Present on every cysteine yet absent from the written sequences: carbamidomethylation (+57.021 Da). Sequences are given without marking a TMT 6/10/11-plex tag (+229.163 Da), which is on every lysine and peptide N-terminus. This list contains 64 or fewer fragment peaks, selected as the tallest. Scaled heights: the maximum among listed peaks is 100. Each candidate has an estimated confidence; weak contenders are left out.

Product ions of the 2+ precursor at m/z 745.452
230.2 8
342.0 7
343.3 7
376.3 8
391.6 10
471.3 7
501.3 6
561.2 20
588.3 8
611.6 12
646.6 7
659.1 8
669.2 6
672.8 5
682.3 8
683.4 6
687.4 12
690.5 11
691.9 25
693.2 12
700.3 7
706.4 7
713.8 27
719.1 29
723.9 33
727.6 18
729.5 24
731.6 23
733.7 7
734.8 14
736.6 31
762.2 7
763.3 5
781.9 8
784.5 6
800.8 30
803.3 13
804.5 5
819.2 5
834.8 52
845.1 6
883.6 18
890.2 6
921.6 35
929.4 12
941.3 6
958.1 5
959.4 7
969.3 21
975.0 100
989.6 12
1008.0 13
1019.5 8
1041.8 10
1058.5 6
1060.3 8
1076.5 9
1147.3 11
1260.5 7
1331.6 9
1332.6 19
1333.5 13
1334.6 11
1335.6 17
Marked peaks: {"y1 +K": 376.3, "y3 +GQ": 561.2, "y4 +E": 690.5, "y5 +L": 803.3, "y7 +SV": 989.6, "b3 +SLA": 501.3, "b4 +S": 588.3, "b5 +V": 687.4, "b7 +LE": 929.4, "b5-H2O": 669.2, "prec-H2O++": 736.6, "y5 isotope": 804.5}
Peptide: SLASVLEGQK
Confidence: 90%
Mods: only the fixed ones | Molecular formula: C60[13C]8H118N14[15N]2O20 | Explained intensity: 16% | Bond coverage: 6 of 9 | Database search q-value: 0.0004 | Source protein: Lysine-specific demethylase 6B (KDM6B, O15054) | Position in protein: 806-815 | Organism: Homo sapiens | Stretches of unproven order: S1-A3, G8-Q9

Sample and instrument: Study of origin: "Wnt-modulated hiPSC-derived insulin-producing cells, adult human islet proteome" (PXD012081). The sample material stems from Homo sapiens. The sample: run type: fraction series; material: hiPSC-derived pancreatic endocrine cells and adult pancreatic islets (mixed in TMT pool); extract: basic pH reversed-phase peptide fraction. The digest was prepared with trypsin. For these measurements the instrument was Orbitrap Fusion and fragmentation was done by CID. Fragment tolerance: 0.5 m/z.